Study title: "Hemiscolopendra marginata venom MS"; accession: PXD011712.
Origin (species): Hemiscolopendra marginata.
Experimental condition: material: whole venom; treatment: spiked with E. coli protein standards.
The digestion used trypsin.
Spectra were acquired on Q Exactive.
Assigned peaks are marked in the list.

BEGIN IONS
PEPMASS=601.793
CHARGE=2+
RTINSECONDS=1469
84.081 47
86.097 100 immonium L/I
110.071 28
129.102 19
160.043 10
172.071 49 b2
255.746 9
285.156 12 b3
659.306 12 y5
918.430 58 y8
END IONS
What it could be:
- NGISTAASYYR [probable, 90%]
Formula: C52H79N15O18 | Calculated monoisotopic mass: 1201.5728 Da | Matched intensity: 67% | Cleavages seen: 3 of 10 | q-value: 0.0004 | Protein match: Venom protein (A0A646QCE5) | Position in protein: 259-269 | Precursor neutral mass: 1201.571 Da